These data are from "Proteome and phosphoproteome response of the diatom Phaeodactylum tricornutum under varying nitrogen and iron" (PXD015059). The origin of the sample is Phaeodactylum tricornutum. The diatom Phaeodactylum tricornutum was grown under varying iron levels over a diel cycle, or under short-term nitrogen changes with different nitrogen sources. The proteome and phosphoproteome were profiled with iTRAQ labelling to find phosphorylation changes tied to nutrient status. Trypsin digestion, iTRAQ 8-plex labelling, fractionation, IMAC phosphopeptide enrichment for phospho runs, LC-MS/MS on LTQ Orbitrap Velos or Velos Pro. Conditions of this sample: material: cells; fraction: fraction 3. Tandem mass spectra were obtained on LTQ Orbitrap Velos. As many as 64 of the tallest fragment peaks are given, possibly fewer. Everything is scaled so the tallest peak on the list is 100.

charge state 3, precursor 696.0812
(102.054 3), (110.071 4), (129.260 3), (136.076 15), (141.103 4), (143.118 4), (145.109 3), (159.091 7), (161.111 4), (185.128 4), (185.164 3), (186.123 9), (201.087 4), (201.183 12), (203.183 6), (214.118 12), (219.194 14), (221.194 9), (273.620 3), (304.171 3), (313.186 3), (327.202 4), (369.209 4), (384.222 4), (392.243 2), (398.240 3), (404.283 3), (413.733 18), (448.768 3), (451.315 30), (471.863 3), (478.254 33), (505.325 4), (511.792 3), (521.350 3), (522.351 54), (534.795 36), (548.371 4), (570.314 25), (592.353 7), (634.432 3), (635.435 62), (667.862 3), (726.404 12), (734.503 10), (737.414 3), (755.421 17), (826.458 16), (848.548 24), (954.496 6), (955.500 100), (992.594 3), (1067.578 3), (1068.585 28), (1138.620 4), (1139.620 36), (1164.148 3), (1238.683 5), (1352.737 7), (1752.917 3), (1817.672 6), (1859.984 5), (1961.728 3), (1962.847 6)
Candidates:
* (+304.21)-SLSYAELAVNVIAK(+304.21) - 99%
Modified residues: an iTRAQ 8-plex tag on the N-terminus and an iTRAQ 8-plex tag on K14
Formula: C81[13C]14H160N22[15N]2O27
Monoisotopic mass: 2085.2295 Da
Matched intensity: 63%
Precursor neutral mass: 2085.222 Da
Order not fixed by the main ion series: none
Fragment annotation:
102.054	imm(E)
136.076	imm(Y)
185.128	int. LA
186.123	int. VN-CO
201.087	int. AE
214.118	int. VN
313.186	int. VNV
327.202	int. NVI
384.222	int. AVNV
392.243	b1
398.240	int. LAVN
451.315	y1
505.325	b2
522.351	y2
592.353	b3
635.435	y3
734.503	y4
737.414	b4-H2O
755.421	b4
826.458	b5
848.548	y5
955.500	b6
1068.585	b7
1139.620	b8
1238.683	b9
1352.737	b10